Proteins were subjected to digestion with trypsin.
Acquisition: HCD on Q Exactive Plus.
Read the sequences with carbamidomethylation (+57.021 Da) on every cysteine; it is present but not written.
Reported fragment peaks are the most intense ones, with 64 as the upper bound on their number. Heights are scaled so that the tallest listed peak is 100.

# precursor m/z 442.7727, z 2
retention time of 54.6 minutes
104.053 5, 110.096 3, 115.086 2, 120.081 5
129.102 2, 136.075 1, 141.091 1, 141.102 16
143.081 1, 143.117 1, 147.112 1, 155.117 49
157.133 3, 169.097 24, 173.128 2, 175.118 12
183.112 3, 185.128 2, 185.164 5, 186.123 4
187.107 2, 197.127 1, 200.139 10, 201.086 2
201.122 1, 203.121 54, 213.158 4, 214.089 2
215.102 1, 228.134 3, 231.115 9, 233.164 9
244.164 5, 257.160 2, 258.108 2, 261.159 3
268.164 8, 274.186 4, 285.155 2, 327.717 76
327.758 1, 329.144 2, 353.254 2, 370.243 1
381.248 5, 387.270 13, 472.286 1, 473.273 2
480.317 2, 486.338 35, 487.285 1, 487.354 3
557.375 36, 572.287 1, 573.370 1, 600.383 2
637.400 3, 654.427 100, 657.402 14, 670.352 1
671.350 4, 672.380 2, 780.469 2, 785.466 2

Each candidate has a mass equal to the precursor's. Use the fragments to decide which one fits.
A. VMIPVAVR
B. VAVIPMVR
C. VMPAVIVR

C, that is, VMPAVIVR.

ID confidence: firm
Matched peaks: 175.118 is y1, 274.186 is y2, 387.270 is y3, 486.338 is y4, 557.375 is y5, 654.427 is y6, 327.717 is y6++, 785.466 is y7, 231.115 is b2, 257.160 is y2-NH3, 370.243 is y3-NH3, 637.400 is y6-NH3, 203.121 is a2, 141.102 is internal PA-CO, 169.097 is internal PA, 185.164 is internal VI-CO, 213.158 is internal VI, 268.164 is internal PAV, 381.248 is internal PAVI, 480.317 is internal PAVIV, 104.053 is imm M